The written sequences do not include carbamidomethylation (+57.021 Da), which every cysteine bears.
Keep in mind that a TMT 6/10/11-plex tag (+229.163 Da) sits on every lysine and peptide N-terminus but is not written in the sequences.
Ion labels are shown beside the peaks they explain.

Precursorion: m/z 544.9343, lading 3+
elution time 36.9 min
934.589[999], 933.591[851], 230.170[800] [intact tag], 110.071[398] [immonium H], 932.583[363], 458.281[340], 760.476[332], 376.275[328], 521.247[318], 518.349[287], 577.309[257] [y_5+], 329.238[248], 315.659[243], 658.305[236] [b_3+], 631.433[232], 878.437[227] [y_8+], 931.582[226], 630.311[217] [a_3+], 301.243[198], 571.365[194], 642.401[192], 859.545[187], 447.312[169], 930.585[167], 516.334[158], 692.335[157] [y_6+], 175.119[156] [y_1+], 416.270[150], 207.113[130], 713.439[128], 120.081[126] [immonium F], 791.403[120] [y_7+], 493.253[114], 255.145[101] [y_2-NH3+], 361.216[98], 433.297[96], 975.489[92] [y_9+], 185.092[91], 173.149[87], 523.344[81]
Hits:
  MCHPSVDGFTPR (99%)
Modified residues: only the fixed ones; Chemical formula: C67[13C]4H110N19[15N]O20S2; Share of listed intensity explained: 29%; Cleavages seen: 6 of 11; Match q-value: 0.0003; Species: Mus musculus

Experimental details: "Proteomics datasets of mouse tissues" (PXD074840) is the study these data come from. Sample source (organism): Mus musculus. Peptides were generated by digestion with trypsin. Acquired on Orbitrap Exploris 240 with HCD.